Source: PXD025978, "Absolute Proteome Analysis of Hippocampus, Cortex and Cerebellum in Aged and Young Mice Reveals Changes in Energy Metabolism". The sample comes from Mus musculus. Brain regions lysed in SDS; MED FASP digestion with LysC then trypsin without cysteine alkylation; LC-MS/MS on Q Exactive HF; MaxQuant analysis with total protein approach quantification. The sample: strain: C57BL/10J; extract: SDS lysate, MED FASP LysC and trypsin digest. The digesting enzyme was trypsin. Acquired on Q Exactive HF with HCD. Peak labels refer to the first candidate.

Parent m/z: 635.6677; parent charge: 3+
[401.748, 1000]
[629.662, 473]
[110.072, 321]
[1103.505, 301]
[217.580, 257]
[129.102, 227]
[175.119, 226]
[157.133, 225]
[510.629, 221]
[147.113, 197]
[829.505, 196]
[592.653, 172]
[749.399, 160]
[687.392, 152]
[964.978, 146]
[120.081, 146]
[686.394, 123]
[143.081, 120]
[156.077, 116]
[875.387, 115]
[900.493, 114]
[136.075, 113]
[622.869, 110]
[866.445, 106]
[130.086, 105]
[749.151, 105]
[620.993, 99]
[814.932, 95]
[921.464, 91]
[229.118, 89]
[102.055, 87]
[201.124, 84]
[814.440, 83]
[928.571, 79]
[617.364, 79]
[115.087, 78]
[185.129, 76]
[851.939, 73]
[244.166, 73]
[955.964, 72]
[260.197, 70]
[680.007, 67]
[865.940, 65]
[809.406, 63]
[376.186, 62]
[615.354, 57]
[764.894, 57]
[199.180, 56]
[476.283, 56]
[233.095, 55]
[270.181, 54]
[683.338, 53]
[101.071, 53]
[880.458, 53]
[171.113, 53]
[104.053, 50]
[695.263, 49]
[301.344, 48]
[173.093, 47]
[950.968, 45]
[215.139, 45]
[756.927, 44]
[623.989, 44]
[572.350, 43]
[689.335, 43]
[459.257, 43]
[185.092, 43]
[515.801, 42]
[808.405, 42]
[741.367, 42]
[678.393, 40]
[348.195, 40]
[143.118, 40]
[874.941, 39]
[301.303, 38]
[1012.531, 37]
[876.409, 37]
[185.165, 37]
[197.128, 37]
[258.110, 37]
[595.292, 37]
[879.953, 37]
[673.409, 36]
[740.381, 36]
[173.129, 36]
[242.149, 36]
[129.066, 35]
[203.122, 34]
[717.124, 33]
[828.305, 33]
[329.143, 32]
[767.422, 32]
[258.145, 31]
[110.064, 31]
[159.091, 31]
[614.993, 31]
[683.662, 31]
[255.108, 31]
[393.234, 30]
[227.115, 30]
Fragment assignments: 175.119 [y1 +R] | 476.283 [y4 +TSL] | 401.748 [y7++ +VAR] | 459.257 [y8++ +D] | 515.801 [y9++ +I] | 572.350 [y10++ +L] | 622.869 [y11++ +T] | 687.392 [y12++ +E] | 510.629 [y13+++ +R] | 592.653 [y15+++ +MD] | 875.387 [b7] | 1103.505 [b9 +ID] | 809.406 [b14++] | 865.940 [b15++ +L] | 615.354 [y5-NH3] | 686.394 [y6-NH3] | 393.234 [y7-NH3++] | 900.493 [y8-NH3] | 678.393 [y12-H2O++] | 756.927 [y13-NH3++] | 814.440 [y14-NH3++] | 879.953 [y15-NH3++] | 102.055 [a1] | 233.095 [a2] | 629.662 [precursor-H2O+++] | 104.053 [M immonium] | 866.445 [b15++ M+1] | 880.458 [y15-NH3++ M+1]
Peptide matches: {"EMDRETLIDVARTSLR": "99%"}
Precursor error: +1.4 ppm | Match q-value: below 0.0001 | Protein: T-complex protein 1 subunit zeta (Cct6a, P80317) | Location: 142-157